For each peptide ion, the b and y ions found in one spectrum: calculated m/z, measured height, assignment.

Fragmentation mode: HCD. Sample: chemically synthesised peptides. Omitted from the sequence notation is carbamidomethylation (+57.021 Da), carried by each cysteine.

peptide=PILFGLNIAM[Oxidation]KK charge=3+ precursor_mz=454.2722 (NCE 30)
147.1128,"110" = y1 | 211.1441,"500" = b2 | 247.1438,"50" = y4++ | 275.2078,"160" = y2
303.6858,"110" = y5++ | 324.2282,"230" = b3 | 360.7073,"110" = y6++ | 417.2493,"130" = y7++
422.2432,"190" = y3 | 445.7600,"220" = y8++ | 471.2966,"80" = b4 | 493.2803,"999" = y4
519.2943,"509" = y9++ | 528.3181,"509" = b5 | 575.8363,"559" = y10++ | 606.3643,"380" = y5
632.3783,"140" = y11++ | 641.4021,"210" = b6 | 720.4073,"410" = y6 | 755.4450,"160" = b7
833.4913,"60" = y7 | 890.5128,"320" = y8 | 1037.5812,"150" = y9

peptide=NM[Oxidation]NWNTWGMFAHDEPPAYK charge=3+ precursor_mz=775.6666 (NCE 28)
147.1128,"310" = y1 | 262.0856,"989" = b2 | 310.1761,"280" = y2 | 376.1285,"250" = b3
478.2660,"140" = y4 | 478.7273,"180" = y8++ | 514.2458,"50" = y9++ | 562.2078,"160" = b4
575.3188,"879" = y5 | 587.7800,"210" = y10++ | 653.3002,"80" = y11++ | 681.8110,"679" = y12++
704.3614,"240" = y6 | 774.8506,"599" = y13++ | 819.3883,"270" = y7 | 825.3745,"539" = y14++
882.3959,"999" = y15++ | 956.4472,"220" = y8 | 975.4356,"599" = y16++ | 1027.4844,"260" = y9
1032.4570,"889" = y17++ | 1174.5527,"170" = y10 | 1305.5933,"70" = y11 | 1362.6147,"150" = y12

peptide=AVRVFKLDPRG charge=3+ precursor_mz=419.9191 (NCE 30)
171.1128,"20" = b2 | 327.2139,"60" = b3 | 329.1932,"999" = y3 | 351.2265,"10" = b6++
407.7685,"70" = b7++ | 426.2823,"60" = b4 | 444.2201,"40" = y4 | 465.2820,"140" = b8++
557.3042,"60" = y5 | 573.3508,"160" = b5 | 685.3992,"10" = y6 | 701.4457,"100" = b6